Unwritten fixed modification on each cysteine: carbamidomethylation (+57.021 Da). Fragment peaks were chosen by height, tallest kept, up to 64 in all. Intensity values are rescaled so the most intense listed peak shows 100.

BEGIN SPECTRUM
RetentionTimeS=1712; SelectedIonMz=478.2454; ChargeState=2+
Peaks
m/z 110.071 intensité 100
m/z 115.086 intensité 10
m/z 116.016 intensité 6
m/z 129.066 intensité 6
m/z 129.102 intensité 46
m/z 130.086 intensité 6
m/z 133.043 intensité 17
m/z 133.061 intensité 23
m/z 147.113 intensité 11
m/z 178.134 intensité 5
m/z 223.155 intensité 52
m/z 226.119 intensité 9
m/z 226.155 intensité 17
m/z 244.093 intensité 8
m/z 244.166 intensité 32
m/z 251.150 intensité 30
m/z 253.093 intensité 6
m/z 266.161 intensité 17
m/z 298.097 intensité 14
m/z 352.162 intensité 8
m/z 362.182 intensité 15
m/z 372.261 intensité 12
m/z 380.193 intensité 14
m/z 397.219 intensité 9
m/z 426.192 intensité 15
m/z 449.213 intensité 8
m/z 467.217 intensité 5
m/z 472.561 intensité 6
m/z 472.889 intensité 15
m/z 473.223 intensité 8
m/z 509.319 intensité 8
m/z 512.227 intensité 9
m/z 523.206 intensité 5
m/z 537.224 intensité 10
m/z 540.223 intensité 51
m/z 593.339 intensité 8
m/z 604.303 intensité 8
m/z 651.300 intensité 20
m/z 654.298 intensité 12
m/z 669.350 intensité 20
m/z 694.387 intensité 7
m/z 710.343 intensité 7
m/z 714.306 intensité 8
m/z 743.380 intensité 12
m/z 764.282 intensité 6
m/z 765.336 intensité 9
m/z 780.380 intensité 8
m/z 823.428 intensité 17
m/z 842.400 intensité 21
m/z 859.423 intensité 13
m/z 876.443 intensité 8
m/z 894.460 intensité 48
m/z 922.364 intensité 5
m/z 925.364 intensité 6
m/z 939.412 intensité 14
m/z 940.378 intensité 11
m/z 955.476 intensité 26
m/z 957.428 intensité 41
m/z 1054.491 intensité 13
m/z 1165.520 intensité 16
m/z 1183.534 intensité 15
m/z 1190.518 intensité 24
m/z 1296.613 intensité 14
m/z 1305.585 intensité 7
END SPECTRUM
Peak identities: 133.061 y1, 714.306 y6, 842.400 y7, 593.339 b5, 694.387 b6, 823.428 b7, 244.093 y2-18, 110.071 Imm-H
Rank 1: IKDHVTEN
ID confidence: 80%
Other contenders: none in contention

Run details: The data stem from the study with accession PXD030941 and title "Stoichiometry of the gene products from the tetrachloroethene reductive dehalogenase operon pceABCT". Digestion: trypsin. The spectra were recorded on Orbitrap Exploris 480.